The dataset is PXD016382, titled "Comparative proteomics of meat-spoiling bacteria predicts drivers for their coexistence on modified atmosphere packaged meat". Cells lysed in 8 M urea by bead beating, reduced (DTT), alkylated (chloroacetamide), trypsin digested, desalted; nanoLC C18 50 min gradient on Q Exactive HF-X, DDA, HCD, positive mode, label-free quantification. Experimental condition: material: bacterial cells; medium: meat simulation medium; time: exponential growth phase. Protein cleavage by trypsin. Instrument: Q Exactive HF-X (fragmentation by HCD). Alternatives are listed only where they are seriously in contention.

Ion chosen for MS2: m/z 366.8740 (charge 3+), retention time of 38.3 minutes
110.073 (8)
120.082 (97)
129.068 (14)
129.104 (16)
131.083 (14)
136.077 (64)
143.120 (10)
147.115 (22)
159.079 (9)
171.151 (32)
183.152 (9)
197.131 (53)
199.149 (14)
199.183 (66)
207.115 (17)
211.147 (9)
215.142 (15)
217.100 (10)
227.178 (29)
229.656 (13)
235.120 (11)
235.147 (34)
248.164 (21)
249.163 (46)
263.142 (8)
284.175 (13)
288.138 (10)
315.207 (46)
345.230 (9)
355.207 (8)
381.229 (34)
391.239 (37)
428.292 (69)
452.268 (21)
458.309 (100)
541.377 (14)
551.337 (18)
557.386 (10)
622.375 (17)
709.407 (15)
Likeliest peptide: EIFSAVAPHK (99%)
Modified residues: none | Matched intensity: 27% | Backbone bonds with an ion: 7 of 9 | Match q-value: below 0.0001 | Neutral mass: 1097.600 Da | Residues the ladder does not order: E1-F3
Fragment matches:
m/z 110.073: imm(H)
m/z 120.082: imm(F)
m/z 129.104: y1-18
m/z 147.115: y1
m/z 215.142: a2
m/z 284.175: y2
m/z 355.207: y7^2+
m/z 381.229: y3
m/z 452.268: y4
m/z 551.337: y5
m/z 622.375: y6
m/z 709.407: y7